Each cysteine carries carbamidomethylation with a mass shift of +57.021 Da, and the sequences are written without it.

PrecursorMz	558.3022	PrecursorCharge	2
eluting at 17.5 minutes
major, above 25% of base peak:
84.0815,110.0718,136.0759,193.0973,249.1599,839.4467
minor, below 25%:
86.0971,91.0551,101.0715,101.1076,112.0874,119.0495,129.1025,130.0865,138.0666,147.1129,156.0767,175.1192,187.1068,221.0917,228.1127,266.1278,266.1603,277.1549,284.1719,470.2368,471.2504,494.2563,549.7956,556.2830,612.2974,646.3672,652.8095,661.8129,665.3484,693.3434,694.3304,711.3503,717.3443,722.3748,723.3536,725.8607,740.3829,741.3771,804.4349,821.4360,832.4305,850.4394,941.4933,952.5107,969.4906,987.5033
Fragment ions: 147.1129 y1 +K, 284.1719 y2 +H, 470.2368 y4 +GE, 740.3829 y6 +NR, 839.4467 y7 +V, 277.1549 b2 +YI, 646.3672 b5 +VNR, 832.4305 b7 +GE, 969.4906 b8 +H, 129.1025 y1-H2O, 130.0865 y1-NH3, 266.1603 y2-H2O, 722.3748 y6-H2O, 723.3536 y6-NH3, 821.4360 y7-H2O, 249.1599 a2, 804.4349 a7, 941.4933 a8, 84.0815 K-NH3 immonium, 86.0971 L/I immonium, 101.1076 K immonium, 110.0718 H immonium, 112.0874 R-NH3 immonium, 136.0759 Y immonium
Shortlist:
1. YIVNRGEHK (0.99)
Modified residues: none
Theoretical neutral mass: 1114.5883 Da
Precursor error: +1.3 ppm
Share of listed intensity explained: 76%
Protein match: STE20/SPS1-related proline-alanine-rich protein kinase (STK39, Q9UEW8)
Residues the ladder does not order: Y1-I2, N4-R5, G6-E7

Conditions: The material is from Homo sapiens. The sample: material: cell line; strain: OVCAR5. Proteins were subjected to digestion with trypsin. Ions fragmented via HCD.